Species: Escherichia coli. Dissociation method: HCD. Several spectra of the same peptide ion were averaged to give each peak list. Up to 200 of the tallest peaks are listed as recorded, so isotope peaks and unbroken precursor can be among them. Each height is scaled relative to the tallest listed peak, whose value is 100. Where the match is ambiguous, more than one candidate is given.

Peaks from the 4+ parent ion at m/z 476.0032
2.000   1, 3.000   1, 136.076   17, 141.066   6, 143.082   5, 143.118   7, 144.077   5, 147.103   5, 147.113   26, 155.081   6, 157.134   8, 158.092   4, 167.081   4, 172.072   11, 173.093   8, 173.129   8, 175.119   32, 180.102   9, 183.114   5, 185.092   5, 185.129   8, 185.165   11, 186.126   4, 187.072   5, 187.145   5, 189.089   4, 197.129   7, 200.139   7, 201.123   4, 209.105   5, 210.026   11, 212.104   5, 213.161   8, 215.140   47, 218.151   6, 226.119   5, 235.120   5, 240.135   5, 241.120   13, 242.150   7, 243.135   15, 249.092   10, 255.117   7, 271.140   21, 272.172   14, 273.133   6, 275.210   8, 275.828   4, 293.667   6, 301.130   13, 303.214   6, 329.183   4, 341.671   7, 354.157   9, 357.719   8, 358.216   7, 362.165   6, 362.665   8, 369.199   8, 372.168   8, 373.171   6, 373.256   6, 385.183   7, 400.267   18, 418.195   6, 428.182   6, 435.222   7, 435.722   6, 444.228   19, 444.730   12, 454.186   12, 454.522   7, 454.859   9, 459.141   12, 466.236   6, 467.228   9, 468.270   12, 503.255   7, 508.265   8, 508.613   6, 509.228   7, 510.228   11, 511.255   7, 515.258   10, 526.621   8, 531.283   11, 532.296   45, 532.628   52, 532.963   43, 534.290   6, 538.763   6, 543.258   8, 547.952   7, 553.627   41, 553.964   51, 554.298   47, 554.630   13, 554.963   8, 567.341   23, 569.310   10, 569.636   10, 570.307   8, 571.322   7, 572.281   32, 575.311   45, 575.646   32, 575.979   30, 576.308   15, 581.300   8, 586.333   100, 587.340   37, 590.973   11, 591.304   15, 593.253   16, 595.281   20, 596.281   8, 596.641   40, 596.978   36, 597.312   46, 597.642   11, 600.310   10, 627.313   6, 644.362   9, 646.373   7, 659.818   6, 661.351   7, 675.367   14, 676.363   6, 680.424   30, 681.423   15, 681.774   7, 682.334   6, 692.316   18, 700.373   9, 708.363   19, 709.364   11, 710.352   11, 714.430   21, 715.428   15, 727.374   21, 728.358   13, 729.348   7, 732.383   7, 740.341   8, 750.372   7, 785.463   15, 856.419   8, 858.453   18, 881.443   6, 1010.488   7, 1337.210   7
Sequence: LEALREEQM[Oxidation]AKGEKPR
Reliability: 0.99
Intensity explained: 33% | Bond coverage: 9 of 15 | Organism: Escherichia coli | Residues the ladder does not order: A3-R5, E6-M9, G12-E13
Annotated peaks: 175.119 -> y1, 272.172 -> y2, 400.267 -> y3, 586.333 -> y5, 293.667 -> y5(2+), 714.430 -> y6, 357.719 -> y6(2+), 785.463 -> y7, 659.818 -> y11(2+), 553.627 -> y14(3+), 596.641 -> y15(3+), 243.135 -> b2, 158.092 -> y1-17, 569.310 -> y5-17, 215.140 -> a2, 543.258 -> internal REEQ, 358.216 -> y6(2+) iso1, 553.964 -> y14(3+) iso1, 554.298 -> y14(3+) iso2, 554.630 -> y14(3+) iso3, 570.307 -> y5-17 iso1, 587.340 -> y5 iso1, 596.978 -> y15(3+) iso1, 597.312 -> y15(3+) iso2, 597.642 -> y15(3+) iso3, 715.428 -> y6 iso1